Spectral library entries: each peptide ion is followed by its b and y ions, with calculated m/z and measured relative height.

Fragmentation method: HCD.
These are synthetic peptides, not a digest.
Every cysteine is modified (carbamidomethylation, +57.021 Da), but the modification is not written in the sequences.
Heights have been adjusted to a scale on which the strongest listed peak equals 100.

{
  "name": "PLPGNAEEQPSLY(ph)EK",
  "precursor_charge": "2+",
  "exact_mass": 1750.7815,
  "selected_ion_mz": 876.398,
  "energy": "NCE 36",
  "peak_list": [
  {"mz": 147.1128, "intensity": 7, "assignment": "y1"},
  {"mz": 211.1441, "intensity": 13, "assignment": "b2"},
  {"mz": 276.1554, "intensity": 7, "assignment": "y2"},
  {"mz": 519.1851, "intensity": 38, "assignment": "y3"},
  {"mz": 632.2691, "intensity": 16, "assignment": "y4"},
  {"mz": 719.3011, "intensity": 14, "assignment": "y5"},
  {"mz": 771.3296, "intensity": 18, "assignment": "y13++"},
  {"mz": 816.3539, "intensity": 100, "assignment": "y6"},
  {"mz": 827.8716, "intensity": 2, "assignment": "y14++"},
  {"mz": 936.4421, "intensity": 2, "assignment": "b9"},
  {"mz": 1073.4551, "intensity": 5, "assignment": "y8"},
  {"mz": 1202.4977, "intensity": 6, "assignment": "y9"},
  {"mz": 1273.5348, "intensity": 7, "assignment": "y10"},
  {"mz": 1387.5778, "intensity": 3, "assignment": "y11"},
  {"mz": 1444.5991, "intensity": 6, "assignment": "y12"},
  {"mz": 1541.6520, "intensity": 4, "assignment": "y13"}
]
}

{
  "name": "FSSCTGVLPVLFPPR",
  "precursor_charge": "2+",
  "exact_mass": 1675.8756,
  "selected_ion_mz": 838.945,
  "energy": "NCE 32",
  "peak_list": [
  {"mz": 175.1190, "intensity": 7, "assignment": "y1"},
  {"mz": 235.1077, "intensity": 7, "assignment": "b2"},
  {"mz": 272.1717, "intensity": 3, "assignment": "y2"},
  {"mz": 322.1397, "intensity": 2, "assignment": "b3"},
  {"mz": 369.2245, "intensity": 50, "assignment": "y3"},
  {"mz": 413.2527, "intensity": 2, "assignment": "y7++"},
  {"mz": 482.1704, "intensity": 1, "assignment": "b4"},
  {"mz": 516.2929, "intensity": 14, "assignment": "y4"},
  {"mz": 629.3770, "intensity": 8, "assignment": "y5"},
  {"mz": 640.2396, "intensity": 1, "assignment": "b6"},
  {"mz": 728.4454, "intensity": 3, "assignment": "y6"},
  {"mz": 739.3079, "intensity": 3, "assignment": "b7"},
  {"mz": 825.4981, "intensity": 100, "assignment": "y7"},
  {"mz": 852.3920, "intensity": 2, "assignment": "b8"},
  {"mz": 938.5822, "intensity": 52, "assignment": "y8"},
  {"mz": 1037.6506, "intensity": 12, "assignment": "y9"},
  {"mz": 1094.6721, "intensity": 43, "assignment": "y10"},
  {"mz": 1195.7197, "intensity": 29, "assignment": "y11"},
  {"mz": 1355.7504, "intensity": 6, "assignment": "y12"},
  {"mz": 1442.7825, "intensity": 5, "assignment": "y13"}
]
}

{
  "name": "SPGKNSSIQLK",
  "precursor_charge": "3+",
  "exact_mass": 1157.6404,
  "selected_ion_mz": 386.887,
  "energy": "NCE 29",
  "peak_list": [
  {"mz": 147.1128, "intensity": 100, "assignment": "y1"},
  {"mz": 185.0921, "intensity": 28, "assignment": "b2"},
  {"mz": 242.6293, "intensity": 10, "assignment": "b5++"},
  {"mz": 251.1734, "intensity": 6, "assignment": "y4++"},
  {"mz": 260.1969, "intensity": 69, "assignment": "y2"},
  {"mz": 286.1454, "intensity": 25, "assignment": "b6++"},
  {"mz": 388.2554, "intensity": 57, "assignment": "y3"},
  {"mz": 459.2744, "intensity": 24, "assignment": "y8++"},
  {"mz": 484.2514, "intensity": 15, "assignment": "b5"},
  {"mz": 487.7851, "intensity": 81, "assignment": "y9++"},
  {"mz": 501.3395, "intensity": 73, "assignment": "y4"},
  {"mz": 536.3115, "intensity": 57, "assignment": "y10++"},
  {"mz": 571.2834, "intensity": 19, "assignment": "b6"},
  {"mz": 588.3715, "intensity": 49, "assignment": "y5"},
  {"mz": 658.3155, "intensity": 15, "assignment": "b7"},
  {"mz": 675.4036, "intensity": 55, "assignment": "y6"},
  {"mz": 789.4465, "intensity": 84, "assignment": "y7"},
  {"mz": 974.5629, "intensity": 13, "assignment": "y9"}
]
}

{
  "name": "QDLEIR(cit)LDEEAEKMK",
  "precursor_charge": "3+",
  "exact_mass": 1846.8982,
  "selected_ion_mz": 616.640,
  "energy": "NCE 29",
  "peak_list": [
  {"mz": 147.1128, "intensity": 36, "assignment": "y1"},
  {"mz": 244.0928, "intensity": 35, "assignment": "b2"},
  {"mz": 278.1533, "intensity": 17, "assignment": "y2"},
  {"mz": 357.1768, "intensity": 13, "assignment": "b3"},
  {"mz": 406.2483, "intensity": 31, "assignment": "y3"},
  {"mz": 432.7102, "intensity": 28, "assignment": "y7++"},
  {"mz": 486.2195, "intensity": 15, "assignment": "b4"},
  {"mz": 490.2237, "intensity": 42, "assignment": "y8++"},
  {"mz": 535.2908, "intensity": 39, "assignment": "y4"},
  {"mz": 546.7657, "intensity": 93, "assignment": "y9++"},
  {"mz": 599.3035, "intensity": 51, "assignment": "b5"},
  {"mz": 606.3279, "intensity": 59, "assignment": "y5"},
  {"mz": 625.3083, "intensity": 53, "assignment": "y10++"},
  {"mz": 681.8503, "intensity": 67, "assignment": "y11++"},
  {"mz": 735.3705, "intensity": 51, "assignment": "y6"},
  {"mz": 746.3716, "intensity": 54, "assignment": "y12++"},
  {"mz": 802.9136, "intensity": 43, "assignment": "y13++"},
  {"mz": 864.4131, "intensity": 54, "assignment": "y7"},
  {"mz": 979.4401, "intensity": 96, "assignment": "y8"},
  {"mz": 1092.5242, "intensity": 100, "assignment": "y9"}
]
}

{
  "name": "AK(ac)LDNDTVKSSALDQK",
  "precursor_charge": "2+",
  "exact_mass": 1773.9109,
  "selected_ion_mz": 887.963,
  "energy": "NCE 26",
  "peak_list": [
  {"mz": 147.1128, "intensity": 10, "assignment": "y1"},
  {"mz": 242.1499, "intensity": 100, "assignment": "b2"},
  {"mz": 275.1714, "intensity": 78, "assignment": "y2"},
  {"mz": 355.2340, "intensity": 39, "assignment": "b3"},
  {"mz": 390.1983, "intensity": 35, "assignment": "y3"},
  {"mz": 470.2609, "intensity": 11, "assignment": "b4"},
  {"mz": 503.2824, "intensity": 12, "assignment": "y4"},
  {"mz": 653.3359, "intensity": 16, "assignment": "y12++"},
  {"mz": 748.3835, "intensity": 53, "assignment": "y7"},
  {"mz": 767.3914, "intensity": 56, "assignment": "y14++"},
  {"mz": 852.4442, "intensity": 13, "assignment": "y15++"},
  {"mz": 876.4785, "intensity": 48, "assignment": "y8"},
  {"mz": 1076.5946, "intensity": 35, "assignment": "y10"},
  {"mz": 1191.6216, "intensity": 12, "assignment": "y11"},
  {"mz": 1305.6644, "intensity": 28, "assignment": "y12"},
  {"mz": 1385.7271, "intensity": 13, "assignment": "b13"},
  {"mz": 1420.6914, "intensity": 38, "assignment": "y13"},
  {"mz": 1500.7540, "intensity": 95, "assignment": "b14"},
  {"mz": 1533.7755, "intensity": 38, "assignment": "y14"}
]
}

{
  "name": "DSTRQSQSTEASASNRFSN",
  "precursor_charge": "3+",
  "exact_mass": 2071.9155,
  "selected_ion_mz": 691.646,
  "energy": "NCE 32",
  "peak_list": [
  {"mz": 133.0608, "intensity": 37, "assignment": "y1"},
  {"mz": 203.0663, "intensity": 16, "assignment": "b2"},
  {"mz": 220.0928, "intensity": 16, "assignment": "y2"},
  {"mz": 367.1612, "intensity": 4, "assignment": "y3"},
  {"mz": 402.1858, "intensity": 17, "assignment": "b7++"},
  {"mz": 445.7018, "intensity": 7, "assignment": "b8++"},
  {"mz": 460.2150, "intensity": 13, "assignment": "b4"},
  {"mz": 496.2256, "intensity": 10, "assignment": "b9++"},
  {"mz": 523.2623, "intensity": 7, "assignment": "y4"},
  {"mz": 560.7469, "intensity": 14, "assignment": "b10++"},
  {"mz": 588.2736, "intensity": 14, "assignment": "b5"},
  {"mz": 637.3052, "intensity": 29, "assignment": "y5"},
  {"mz": 675.3057, "intensity": 21, "assignment": "b6"},
  {"mz": 724.3373, "intensity": 100, "assignment": "y6"},
  {"mz": 795.3744, "intensity": 61, "assignment": "y7"},
  {"mz": 803.3642, "intensity": 55, "assignment": "b7"},
  {"mz": 853.8881, "intensity": 24, "assignment": "b16++"},
  {"mz": 882.4064, "intensity": 93, "assignment": "y8"},
  {"mz": 890.3962, "intensity": 25, "assignment": "b8"},
  {"mz": 927.4222, "intensity": 13, "assignment": "b17++"},
  {"mz": 953.4435, "intensity": 55, "assignment": "y9"},
  {"mz": 970.9383, "intensity": 20, "assignment": "b18++"},
  {"mz": 991.4439, "intensity": 19, "assignment": "b9"},
  {"mz": 1082.4861, "intensity": 20, "assignment": "y10"},
  {"mz": 1120.4866, "intensity": 15, "assignment": "b10"},
  {"mz": 1191.5237, "intensity": 9, "assignment": "b11"}
]
}

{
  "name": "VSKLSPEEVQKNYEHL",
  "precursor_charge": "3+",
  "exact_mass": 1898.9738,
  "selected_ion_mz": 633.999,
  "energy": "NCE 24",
  "peak_list": [
  {"mz": 132.1019, "intensity": 10, "assignment": "y1"},
  {"mz": 187.1077, "intensity": 15, "assignment": "b2"},
  {"mz": 269.1608, "intensity": 28, "assignment": "y2"},
  {"mz": 315.2027, "intensity": 15, "assignment": "b3"},
  {"mz": 402.2060, "intensity": 4, "assignment": "y6++"},
  {"mz": 428.2867, "intensity": 21, "assignment": "b4"},
  {"mz": 435.7320, "intensity": 6, "assignment": "b8++"},
  {"mz": 515.3188, "intensity": 14, "assignment": "b5"},
  {"mz": 515.7695, "intensity": 10, "assignment": "y8++"},
  {"mz": 561.2667, "intensity": 6, "assignment": "y4"},
  {"mz": 580.2908, "intensity": 14, "assignment": "y9++"},
  {"mz": 613.3430, "intensity": 4, "assignment": "b11++"},
  {"mz": 644.8120, "intensity": 4, "assignment": "y10++"},
  {"mz": 675.3097, "intensity": 11, "assignment": "y5"},
  {"mz": 693.3384, "intensity": 62, "assignment": "y11++"},
  {"mz": 736.8544, "intensity": 100, "assignment": "y12++"},
  {"mz": 751.8961, "intensity": 4, "assignment": "b13++"},
  {"mz": 793.3965, "intensity": 79, "assignment": "y13++"},
  {"mz": 803.4046, "intensity": 12, "assignment": "y6"},
  {"mz": 816.4174, "intensity": 17, "assignment": "b14++"},
  {"mz": 857.4440, "intensity": 25, "assignment": "y14++"},
  {"mz": 870.4567, "intensity": 17, "assignment": "b8"},
  {"mz": 884.9468, "intensity": 4, "assignment": "b15++"},
  {"mz": 900.9600, "intensity": 21, "assignment": "y15++"},
  {"mz": 931.4632, "intensity": 11, "assignment": "y7"},
  {"mz": 969.5251, "intensity": 6, "assignment": "b9"}
]
}